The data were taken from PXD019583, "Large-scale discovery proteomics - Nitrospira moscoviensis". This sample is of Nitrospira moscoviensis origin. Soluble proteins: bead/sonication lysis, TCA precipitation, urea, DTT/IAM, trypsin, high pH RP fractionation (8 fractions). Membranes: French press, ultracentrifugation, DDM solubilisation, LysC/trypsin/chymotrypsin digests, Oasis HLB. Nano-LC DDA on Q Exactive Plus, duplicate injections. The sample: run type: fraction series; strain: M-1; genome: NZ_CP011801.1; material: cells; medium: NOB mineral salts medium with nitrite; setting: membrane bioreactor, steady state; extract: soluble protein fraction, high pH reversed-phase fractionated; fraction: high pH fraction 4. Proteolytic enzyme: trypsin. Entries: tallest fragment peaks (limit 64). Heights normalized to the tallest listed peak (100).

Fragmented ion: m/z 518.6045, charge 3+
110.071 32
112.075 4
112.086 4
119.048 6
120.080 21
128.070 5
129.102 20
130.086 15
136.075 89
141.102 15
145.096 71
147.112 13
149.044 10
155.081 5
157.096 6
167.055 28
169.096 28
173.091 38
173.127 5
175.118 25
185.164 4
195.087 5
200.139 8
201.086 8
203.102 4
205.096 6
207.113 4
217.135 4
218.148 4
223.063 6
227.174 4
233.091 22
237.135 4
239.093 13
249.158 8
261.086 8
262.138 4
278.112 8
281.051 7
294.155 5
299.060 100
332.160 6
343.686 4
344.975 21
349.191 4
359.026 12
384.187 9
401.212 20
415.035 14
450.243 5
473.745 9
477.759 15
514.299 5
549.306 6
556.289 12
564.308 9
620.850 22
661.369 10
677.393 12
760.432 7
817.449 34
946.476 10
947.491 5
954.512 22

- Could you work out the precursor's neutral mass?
  1552.792 Da = 3 × (m/z − 1.00728).

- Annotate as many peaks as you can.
  immonium H 110.07
immonium R-NH3 112.09
immonium F 120.08
a2 145.10
b2-H2O 155.08
b2 173.09
y1 175.12
int GVH 294.16
y3-NH3 384.19
y3 401.21
y8++ 477.76
y4 514.30
y5 661.37
y6 760.43
y7 817.45
y8 954.51

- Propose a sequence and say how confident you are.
  * TAEAAGVHGVFIPER - near certain

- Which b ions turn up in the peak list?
  b2.

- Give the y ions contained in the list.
  y1, y3, y4, y5, y6, y7 and y8.

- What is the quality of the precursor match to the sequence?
  The calculated value is m/z 518.6072, and the resulting error is -5.2 ppm.